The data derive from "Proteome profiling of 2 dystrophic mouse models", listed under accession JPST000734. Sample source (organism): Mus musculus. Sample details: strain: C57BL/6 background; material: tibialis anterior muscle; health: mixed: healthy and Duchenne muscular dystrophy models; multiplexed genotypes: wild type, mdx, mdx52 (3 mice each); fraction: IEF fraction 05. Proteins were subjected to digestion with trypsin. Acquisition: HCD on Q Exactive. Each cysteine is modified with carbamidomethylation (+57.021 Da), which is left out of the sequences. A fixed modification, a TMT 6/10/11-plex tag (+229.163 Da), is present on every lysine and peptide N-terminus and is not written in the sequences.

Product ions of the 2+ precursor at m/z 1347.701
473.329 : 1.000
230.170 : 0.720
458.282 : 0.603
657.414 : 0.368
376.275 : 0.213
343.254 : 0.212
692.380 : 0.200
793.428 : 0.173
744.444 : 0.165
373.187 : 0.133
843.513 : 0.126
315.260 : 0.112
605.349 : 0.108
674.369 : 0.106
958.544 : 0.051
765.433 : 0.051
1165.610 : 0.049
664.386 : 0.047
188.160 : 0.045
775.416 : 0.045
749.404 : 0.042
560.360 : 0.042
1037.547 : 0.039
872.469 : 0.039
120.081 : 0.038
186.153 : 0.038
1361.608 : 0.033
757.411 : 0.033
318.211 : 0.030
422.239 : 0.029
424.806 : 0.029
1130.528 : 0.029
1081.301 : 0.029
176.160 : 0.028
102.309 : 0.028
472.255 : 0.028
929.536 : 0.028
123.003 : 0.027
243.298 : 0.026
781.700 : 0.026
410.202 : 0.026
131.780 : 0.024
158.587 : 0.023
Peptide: IDFSTPFQVEEVDDVSPSPK
Probability correct: 99%
Molecular formula: C116[13C]8H190N24[15N]2O40
Calculated mass: 2693.3842 Da
Matched intensity: 89%
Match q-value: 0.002
Organism: Mus musculus
Order not shown by the fragments: P6-F7, V9-D13
What each peak is: 473.329 y2, 230.170 whole tag, 458.282 b2, 657.414 y4, 376.275 y1, 343.254 b1, 692.380 b4, 793.428 b5, 744.444 y5, 373.187 PFQ internal, 843.513 y6, 315.260 a1, 605.349 b3, 674.369 b4-H2O, 958.544 y7, 765.433 a5, 1165.610 b8, 664.386 a4, 775.416 b5-H2O, 560.360 y3, 1037.547 b7, 872.469 b6-H2O, 120.081 immonium F, 472.255 PFQV internal